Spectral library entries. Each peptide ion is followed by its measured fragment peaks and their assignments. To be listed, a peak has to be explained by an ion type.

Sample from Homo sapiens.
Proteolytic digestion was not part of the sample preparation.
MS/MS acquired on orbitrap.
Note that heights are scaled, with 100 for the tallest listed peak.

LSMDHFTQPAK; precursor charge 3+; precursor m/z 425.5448
110.072; 28 imm H
120.081; 100 imm F
129.102; 92 y1-H2O
130.087; 17 y1-NH3
147.113; 66 y1
173.129; 31 a2
201.124; 19 b2
218.150; 10 y2
298.173; 9 y3-NH3
315.203; 46 y3
416.691; 11 b7^2
544.311; 13 y5
581.273; 73 y10^2
943.465; 27 y8
1074.502; 26 y9
Confidence in the match: 0.99

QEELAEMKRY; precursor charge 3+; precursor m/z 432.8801
101.072; 6 a1
102.056; 39 imm E
104.053; 8 imm M
136.076; 40 imm Y
182.081; 11 y1
201.087; 7 int. AE
240.099; 6 b2-H2O
241.082; 21 b2-NH3
338.183; 10 y2
369.140; 10 b3-H2O
370.124; 7 b3-NH3
427.209; 8 precursor-NH3^3
466.277; 25 y3
482.226; 19 b4-H2O
553.264; 15 b5-H2O
597.319; 76 y4
682.307; 10 b6-H2O
708.349; 36 y5-H2O
726.361; 42 y5
797.399; 100 y6
910.482; 35 y7
1021.514; 57 y8-H2O
1039.525; 21 y8
1115.545; 17 b9
1150.561; 8 y9-H2O
Confidence in the match: 0.99